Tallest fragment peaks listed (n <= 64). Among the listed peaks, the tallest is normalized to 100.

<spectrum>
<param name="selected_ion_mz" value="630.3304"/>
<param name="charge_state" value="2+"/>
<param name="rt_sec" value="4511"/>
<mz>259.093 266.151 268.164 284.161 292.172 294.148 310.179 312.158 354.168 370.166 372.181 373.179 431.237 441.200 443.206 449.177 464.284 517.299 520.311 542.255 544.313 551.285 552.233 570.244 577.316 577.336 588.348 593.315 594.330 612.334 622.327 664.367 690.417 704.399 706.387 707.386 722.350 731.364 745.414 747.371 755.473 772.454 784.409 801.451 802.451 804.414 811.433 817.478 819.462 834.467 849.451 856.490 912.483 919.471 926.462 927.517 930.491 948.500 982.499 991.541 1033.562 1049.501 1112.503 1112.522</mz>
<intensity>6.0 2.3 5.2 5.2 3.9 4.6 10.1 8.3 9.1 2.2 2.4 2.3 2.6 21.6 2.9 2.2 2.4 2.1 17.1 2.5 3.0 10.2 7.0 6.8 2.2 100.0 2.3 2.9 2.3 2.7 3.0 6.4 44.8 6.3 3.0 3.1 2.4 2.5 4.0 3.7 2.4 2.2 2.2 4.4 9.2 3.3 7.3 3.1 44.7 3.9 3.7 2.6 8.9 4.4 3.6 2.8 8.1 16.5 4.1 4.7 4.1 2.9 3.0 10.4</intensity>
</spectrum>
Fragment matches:
- y2+ +YK, 310.179
- y4+ +PI, 520.311
- y5+ +G, 577.336
- y6+ +L, 690.417
- y7+ +E, 819.462
- y8+ +E, 948.500
- b3+ +[Gln->pyro-Glu]-QSL, 312.158
- b4+ +E, 441.200
- b5+ +E, 570.244
- y7-H2O+, 801.451
- y8-H2O+, 930.491
- b3-H2O+, 294.148
- b5-H2O+, 552.233
- b7-H2O+, 722.350
- a3+, 284.161
- int. EE, 259.093
- int. LGP, 268.164
Proposed peptide: [Gln->pyro-Glu]-QSLEELGPIYK, probability 99%
Modified residues: cyclisation to pyroglutamate on the N-terminus
Calculated mass: 1258.6445 Da
Error: +1.4 ppm
Intensity explained: 63%
Cleavages seen: 6 of 10
Source protein: GTP-binding protein Di-Ras1 (DIRAS1, O95057)
Residues: 92-102
Species: Homo sapiens
Neutral mass: 1258.646 Da

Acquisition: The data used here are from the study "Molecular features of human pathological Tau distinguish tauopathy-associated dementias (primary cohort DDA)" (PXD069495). The sample derives from Homo sapiens. The sample: material: cerebral cortex; clinical group: Alzheimer disease; extract: sarkosyl-insoluble fraction. Enzyme used for proteolysis: trypsin. Instrument used: timsTOF Pro.